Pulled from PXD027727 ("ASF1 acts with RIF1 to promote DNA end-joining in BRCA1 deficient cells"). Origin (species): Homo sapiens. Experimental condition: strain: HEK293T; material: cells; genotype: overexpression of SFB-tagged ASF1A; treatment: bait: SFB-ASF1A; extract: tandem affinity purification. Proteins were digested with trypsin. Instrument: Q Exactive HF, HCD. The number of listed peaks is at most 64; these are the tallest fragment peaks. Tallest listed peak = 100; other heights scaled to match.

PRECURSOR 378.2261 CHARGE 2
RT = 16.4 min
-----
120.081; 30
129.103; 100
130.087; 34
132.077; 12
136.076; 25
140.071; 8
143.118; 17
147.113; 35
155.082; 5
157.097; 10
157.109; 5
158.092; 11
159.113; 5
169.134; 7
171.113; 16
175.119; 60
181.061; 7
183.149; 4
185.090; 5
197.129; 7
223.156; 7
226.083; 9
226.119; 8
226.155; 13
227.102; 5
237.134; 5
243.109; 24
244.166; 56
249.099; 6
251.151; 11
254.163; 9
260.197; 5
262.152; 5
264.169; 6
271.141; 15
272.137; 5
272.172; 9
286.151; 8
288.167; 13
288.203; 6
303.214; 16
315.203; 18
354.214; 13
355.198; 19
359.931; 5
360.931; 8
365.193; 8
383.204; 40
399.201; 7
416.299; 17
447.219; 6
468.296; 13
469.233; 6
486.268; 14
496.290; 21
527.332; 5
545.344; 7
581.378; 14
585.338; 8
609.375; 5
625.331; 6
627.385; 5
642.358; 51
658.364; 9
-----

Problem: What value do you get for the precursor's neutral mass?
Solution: Taking the proton mass 1.00728 off the m/z and then multiplying by 2 gives 754.438 Da.

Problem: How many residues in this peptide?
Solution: Its length is 7 residues.

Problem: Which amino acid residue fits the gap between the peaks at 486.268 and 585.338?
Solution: Peak-to-peak difference 99.070; matches valine (V), residue mass 99.068.

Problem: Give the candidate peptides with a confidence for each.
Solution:
  IGVNQPK	secure

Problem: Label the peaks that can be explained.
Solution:
129.103 → y(1)-H2O
244.166 → y(2)
642.358 → y(6)
147.113 → y(1)
130.087 → y(1)-NH3
355.198 → y(3)-NH3
143.118 → a(2)
171.113 → b(2)
271.141 → int GVN
486.268 → y(4)
226.155 → y(2)-H2O
354.214 → y(3)-H2O
585.338 → y(5)
399.201 → int GVNQ
625.331 → y(6)-NH3